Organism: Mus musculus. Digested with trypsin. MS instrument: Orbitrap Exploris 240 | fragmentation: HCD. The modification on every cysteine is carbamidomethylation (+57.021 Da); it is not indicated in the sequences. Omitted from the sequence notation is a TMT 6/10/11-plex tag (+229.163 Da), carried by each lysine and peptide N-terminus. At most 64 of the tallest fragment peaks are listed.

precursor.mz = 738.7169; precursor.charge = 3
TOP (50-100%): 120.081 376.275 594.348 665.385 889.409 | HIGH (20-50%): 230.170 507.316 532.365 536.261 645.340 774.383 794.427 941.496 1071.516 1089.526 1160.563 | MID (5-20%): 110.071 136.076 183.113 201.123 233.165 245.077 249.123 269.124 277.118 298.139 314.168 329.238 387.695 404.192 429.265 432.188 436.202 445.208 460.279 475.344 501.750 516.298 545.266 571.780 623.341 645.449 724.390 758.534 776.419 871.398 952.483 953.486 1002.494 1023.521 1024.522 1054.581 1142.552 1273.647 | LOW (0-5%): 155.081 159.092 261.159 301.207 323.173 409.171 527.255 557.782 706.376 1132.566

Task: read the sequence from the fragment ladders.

Precursor m/z 738.7169 at 3+ works out to 2213.129 Da neutral mass.

y ladder, starting at 19.018 for water plus a proton, read from the C-terminus:
y1 376.275: +357.257 = K(+229.16)
y2 507.316: +131.041 = M
y3 594.348: +87.032 = S
y4 665.385: +71.037 = A
y5 794.427: +129.042 = E
y6 941.496: +147.069 = F
y7 1054.581: +113.085 = L/I
Last y -> MH+ (whole peptide): 1159.56 = an open gap

b series, N-terminal residue first, counted from a proton (1.007):
b1 301.207: +300.200 = A with the terminal +229.16
b2 429.265: +128.058 = Q
b3 516.298: +87.033 = S
b4 645.340: +129.042 = E
b5 774.383: +129.043 = E
b6 889.409: +115.026 = D
b7 1002.494: +113.085 = L/I
b8 1089.526: +87.032 = S
b9 1160.563: +71.037 = A
b10 1273.647: +113.084 = L/I

The spectrum is assigned to AQSEEDLSALFEASMK, calculated mass 2213.129 Da. These steps cannot tell L from I.

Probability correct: 99%
Fragment annotation: y1 (376.275), y2 (507.316), y3 (594.348), y4 (665.385), y5 (794.427), y6 (941.496), y7 (1054.581), b1 (301.207), b2 (429.265), b3 (516.298), b4 (645.340), b5 (774.383), b6 (889.409), b7 (1002.494), b8 (1089.526), b9 (1160.563), b10 (1273.647), y5-H2O (776.419), b6-H2O (871.398), b8-H2O (1071.516), b9-H2O (1142.552), a9 (1132.566), int LS-H2O (183.113), int LS (201.123), int LF-CO (233.165), int ED (245.077), int FE-CO (249.123), int LF (261.159), int FE (277.118), F immonium (120.081), cleaved tag (230.170)
Another precursor seems to contribute: VMYTPMAPGNYLIGVK (3+), giving b2 (460.279), y2 (475.344), y3 (532.365), b3 (623.341), y4 (645.449), b4 (724.390), y5 (758.534), b6 (952.483), b7 (1023.521)